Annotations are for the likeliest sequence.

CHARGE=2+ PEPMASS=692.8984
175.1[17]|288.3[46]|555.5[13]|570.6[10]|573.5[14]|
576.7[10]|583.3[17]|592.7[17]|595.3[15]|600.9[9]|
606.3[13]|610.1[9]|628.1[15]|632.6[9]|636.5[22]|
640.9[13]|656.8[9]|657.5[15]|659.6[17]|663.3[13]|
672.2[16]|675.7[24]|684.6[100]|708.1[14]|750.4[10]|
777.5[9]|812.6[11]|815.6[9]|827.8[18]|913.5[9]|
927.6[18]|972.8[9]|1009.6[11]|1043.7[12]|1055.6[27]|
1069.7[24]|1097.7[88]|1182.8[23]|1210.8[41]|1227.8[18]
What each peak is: 175.1 is y1+ | 288.3 is y2+ | 573.5 is y4+ | 815.6 is y6+ | 600.9 is y9++ | 636.5 is y10++ | 812.6 is b7+ | 1097.7 is b9+ | 1210.8 is b10+ | 927.6 is y7-NH3+ | 1055.6 is y8-NH3+ | 1069.7 is a9+ | 1182.8 is a10+ or y9-H2O+
Interpretation: IAKQEIEREIR (prob. 85%); alternatively LAKQEIEREIR (prob. 15%)
Mass alone cannot separate the I and L versions.
Monoisotopic mass: 1383.7834 Da; Mass error: -0.8 ppm; Explained intensity: 44%; Bond coverage: 6 of 10

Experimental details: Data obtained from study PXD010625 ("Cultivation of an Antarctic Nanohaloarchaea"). The study cultivates the Antarctic nanohaloarchaeon Candidatus Nanohaloarchaeum antarcticus and shows it depends on the haloarchaeal host Halorubrum lacusprofundi. Proteomics of an enrichment co-culture rich in the nanohaloarchaeon assessed its metabolic pathways and the very large SPEARE protein. Protein from one culture was separated by gel electrophoresis into molecular-weight slices, and each slice was analysed. Sample details: run type: fraction series; organism: Candidatus Nanohaloarchaeum antarcticus with Halorubrum lacusprofundi (enrichment co-culture); material: cells (whole cell protein extract); extract: SDS-PAGE gel slice, in-gel trypsin digest; fraction: gel slice 52-95 kDa. The sample was digested using trypsin. The spectra were recorded on Orbitrap Fusion Lumos. Fragment masses are of low resolution, good to about 0.5 m/z.